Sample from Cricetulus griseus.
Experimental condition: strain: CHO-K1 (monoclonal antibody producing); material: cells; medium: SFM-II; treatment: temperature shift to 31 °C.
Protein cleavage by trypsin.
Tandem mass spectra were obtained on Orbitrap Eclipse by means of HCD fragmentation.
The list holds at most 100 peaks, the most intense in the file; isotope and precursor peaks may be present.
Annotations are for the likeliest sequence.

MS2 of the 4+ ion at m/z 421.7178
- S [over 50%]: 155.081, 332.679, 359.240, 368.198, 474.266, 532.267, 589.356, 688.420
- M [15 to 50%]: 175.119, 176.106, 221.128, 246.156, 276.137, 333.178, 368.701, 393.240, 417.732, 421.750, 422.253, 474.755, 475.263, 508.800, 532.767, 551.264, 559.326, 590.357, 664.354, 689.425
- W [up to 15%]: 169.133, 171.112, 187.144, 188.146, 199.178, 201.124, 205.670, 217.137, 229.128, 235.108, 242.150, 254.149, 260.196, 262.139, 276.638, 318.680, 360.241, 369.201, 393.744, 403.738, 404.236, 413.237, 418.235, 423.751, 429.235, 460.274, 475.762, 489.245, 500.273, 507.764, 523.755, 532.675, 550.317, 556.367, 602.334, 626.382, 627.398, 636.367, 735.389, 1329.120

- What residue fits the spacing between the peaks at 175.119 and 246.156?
  Gap of 71.037 observed, consistent with residue mass 71.037 for alanine (A).

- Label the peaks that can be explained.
  int. AV (171.11), y1 (175.12), y2-NH3 (229.13), y2 (246.16), b5²⁺ (276.14), b5²⁺+i (276.64), b6²⁺ (332.68), b6²⁺+i (333.18), y3 (359.24), y3+i (360.24), b7²⁺ (368.20), b7²⁺+i (368.70), b7²⁺+2i (369.20), b8²⁺ (417.73), b8²⁺+i (418.24), y4 (474.27), b9²⁺ (474.76), b10-NH3²⁺ (523.76), b10²⁺ (532.27), b10²⁺+i (532.77), b5 (551.26), b6 (664.35), b7 (735.39)

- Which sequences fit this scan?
  RGEAHLAVNDFDLAR (0.99)

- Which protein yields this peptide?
  peptidylprolyl isomerase (A0A8C2MV34), residues 359 to 373; it is shared, with other genes numbering 2.

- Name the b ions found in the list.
  b5, b6, b7, b8, b9 and b10.